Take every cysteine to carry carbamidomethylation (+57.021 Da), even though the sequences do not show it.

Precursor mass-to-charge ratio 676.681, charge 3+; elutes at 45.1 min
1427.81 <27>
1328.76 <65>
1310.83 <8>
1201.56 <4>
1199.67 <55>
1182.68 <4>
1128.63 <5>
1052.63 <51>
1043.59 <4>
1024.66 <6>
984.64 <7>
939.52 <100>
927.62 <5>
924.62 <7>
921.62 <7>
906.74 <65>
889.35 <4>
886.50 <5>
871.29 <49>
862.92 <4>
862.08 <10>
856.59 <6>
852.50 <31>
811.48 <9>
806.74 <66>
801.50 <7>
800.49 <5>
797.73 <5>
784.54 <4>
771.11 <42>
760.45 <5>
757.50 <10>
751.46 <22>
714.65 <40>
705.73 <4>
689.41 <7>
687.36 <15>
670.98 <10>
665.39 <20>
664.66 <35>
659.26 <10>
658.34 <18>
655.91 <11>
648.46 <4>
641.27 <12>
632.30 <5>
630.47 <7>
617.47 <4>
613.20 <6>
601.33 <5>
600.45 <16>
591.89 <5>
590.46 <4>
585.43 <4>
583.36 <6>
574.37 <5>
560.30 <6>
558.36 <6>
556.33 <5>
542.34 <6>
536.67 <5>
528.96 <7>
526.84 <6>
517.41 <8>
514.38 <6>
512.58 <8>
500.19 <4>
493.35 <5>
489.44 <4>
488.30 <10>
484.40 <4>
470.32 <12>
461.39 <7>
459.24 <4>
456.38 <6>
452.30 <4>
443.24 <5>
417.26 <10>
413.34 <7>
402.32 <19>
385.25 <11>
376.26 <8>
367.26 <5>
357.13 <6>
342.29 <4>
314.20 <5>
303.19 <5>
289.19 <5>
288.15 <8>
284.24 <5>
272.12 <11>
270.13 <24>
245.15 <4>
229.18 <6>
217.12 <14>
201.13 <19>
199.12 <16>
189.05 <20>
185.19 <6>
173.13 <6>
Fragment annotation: y2 303.19, y3 402.32, y4 517.41, y6 751.46, y6^2 376.26, y7 852.50, y8 939.52, y9 1052.63, y9^2 526.84, y10 1199.67, y10^2 600.45, y11 1328.76, y12 1427.81, y12^2 714.65, y13^2 771.11, y14^2 806.74, y15^2 871.29, y16^2 906.74, b2 217.12, b3 288.15, b4 417.26, b5 488.30, y3-NH3 385.25, y10-NH3 1182.68, y11-H2O^2 655.91, y15-H2O^2 862.08, b2-H2O 199.12, b3-H2O 270.13, b6-H2O 583.36, b8-H2O 811.48, a2 189.05, y8^2 or b5-H2O 470.32, y11^2 or y5 664.66, precursor-H2O^3 670.98, b5 M+1 489.44
Shortlist:
- DTAEALVEFLSTSFDVRK, 99%
Elemental formula: C90H142N22O31; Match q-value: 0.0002; Order not fixed by the main ion series: D1-T2, S13-F14, R17-K18

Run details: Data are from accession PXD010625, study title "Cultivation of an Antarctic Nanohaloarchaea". Conditions of this sample: run type: fraction series; organism: Candidatus Nanohaloarchaeum antarcticus with Halorubrum lacusprofundi (enrichment co-culture); material: cells (whole cell protein extract); extract: SDS-PAGE gel slice, in-gel trypsin digest; fraction: gel slice 95-175 kDa. Protease used: trypsin. Acquired on Orbitrap Fusion Lumos. Fragment m/z values are accurate only to about 0.5.